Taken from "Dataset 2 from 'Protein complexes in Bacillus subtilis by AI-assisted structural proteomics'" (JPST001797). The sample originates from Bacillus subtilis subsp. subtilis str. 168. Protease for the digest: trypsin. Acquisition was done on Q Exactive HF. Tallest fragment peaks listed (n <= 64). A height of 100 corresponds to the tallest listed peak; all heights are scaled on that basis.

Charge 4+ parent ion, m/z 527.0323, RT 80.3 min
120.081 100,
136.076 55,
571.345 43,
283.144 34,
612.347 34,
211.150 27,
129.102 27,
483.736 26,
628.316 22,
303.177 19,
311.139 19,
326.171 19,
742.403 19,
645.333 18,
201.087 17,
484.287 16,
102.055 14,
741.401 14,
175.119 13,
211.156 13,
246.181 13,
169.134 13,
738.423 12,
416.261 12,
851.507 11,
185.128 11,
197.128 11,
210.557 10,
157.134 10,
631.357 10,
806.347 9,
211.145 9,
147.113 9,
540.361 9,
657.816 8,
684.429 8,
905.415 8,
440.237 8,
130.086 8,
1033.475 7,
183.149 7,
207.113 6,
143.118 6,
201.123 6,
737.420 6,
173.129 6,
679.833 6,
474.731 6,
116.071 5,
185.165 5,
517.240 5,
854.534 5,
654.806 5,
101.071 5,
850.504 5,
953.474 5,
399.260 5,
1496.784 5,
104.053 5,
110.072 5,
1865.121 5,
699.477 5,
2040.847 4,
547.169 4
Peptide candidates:
* AYFHTDAVQAFGLLPIDVK, secure, 99%
Modifications: none
Elemental formula: C100H149N23O27
Monoisotopic mass: 2104.0993 Da
Cleavages seen: 9 of 18
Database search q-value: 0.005
Source protein: Putative cysteine desulfurase IscS 1 (iscS1, O34599)
Position in protein: 171-189
Organism: Bacillus subtilis
Observed mass: 2104.100 Da
Order taken from the database: A1-A7, A10-F11, P15-D17
Identified fragments:
mz,ion
147.113,y1
246.181,y2
571.345,y5
684.429,y6
399.260,y7(2+)
854.534,y8
806.347,b7
905.415,b8
1033.475,b9
517.240,b9(2+)
654.806,b12(2+)
129.102,y1-H2O
130.086,y1-NH3
207.113,a2
326.171,internal PID
101.071,Imm-Q
110.072,Imm-H
120.081,Imm-F
136.076,Imm-Y